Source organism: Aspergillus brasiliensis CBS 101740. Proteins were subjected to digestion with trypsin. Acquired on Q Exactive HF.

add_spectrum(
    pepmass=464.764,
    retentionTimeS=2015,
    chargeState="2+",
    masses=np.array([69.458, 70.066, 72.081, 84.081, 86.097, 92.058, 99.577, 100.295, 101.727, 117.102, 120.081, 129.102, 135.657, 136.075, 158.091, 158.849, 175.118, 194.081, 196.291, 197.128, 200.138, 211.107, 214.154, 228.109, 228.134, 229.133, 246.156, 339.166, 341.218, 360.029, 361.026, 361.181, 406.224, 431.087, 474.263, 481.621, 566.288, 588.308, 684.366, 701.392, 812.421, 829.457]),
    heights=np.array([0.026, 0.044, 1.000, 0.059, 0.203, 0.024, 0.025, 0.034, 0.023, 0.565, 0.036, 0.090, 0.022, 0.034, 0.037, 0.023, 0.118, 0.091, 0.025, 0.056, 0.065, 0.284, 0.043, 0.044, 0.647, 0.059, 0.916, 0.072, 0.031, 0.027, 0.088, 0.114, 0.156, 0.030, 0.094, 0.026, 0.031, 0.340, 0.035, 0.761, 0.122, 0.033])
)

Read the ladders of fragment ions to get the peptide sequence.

At charge 2+, a precursor m/z of 464.764 gives a neutral mass of 927.513 Da.

y series, read from the C-terminus, beginning at water plus a proton (19.018):
y1 175.118: +156.100 = R
y2 246.156: +71.038 = A
y3 361.181: +115.025 = D
y4 474.263: +113.082 = L/I
y5 588.308: +114.045 = N
y6 701.392: +113.084 = L/I
y7 829.457: +128.065 = Q
MH+ - last y ion: 99.06 = V

Reading the b ions from the N-terminus, with a proton (1.007) as the start:
b2 228.134: +227.127 = perhaps A + R, or L/I + N, or Q + V (order unknown)
b3 341.218: +113.084 = L/I

For the matched peptide, VQLNLDAR, the calculated mass is 927.514 Da. Telling L from I takes more than these masses.

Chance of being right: 99%
Fragment annotation: V immonium = 72.081; L/I immonium = 86.097; y1-NH3 = 158.091; y1 = 175.118; a2 = 200.138; b2-NH3 = 211.107; b2 = 228.134; y2 = 246.156; b3 = 341.218; y3 = 361.181; y7-H2O 2+ = 406.224; y4 = 474.263; y5 = 588.308; y6-NH3 = 684.366; y6 = 701.392; y7-NH3 = 812.421; y7 = 829.457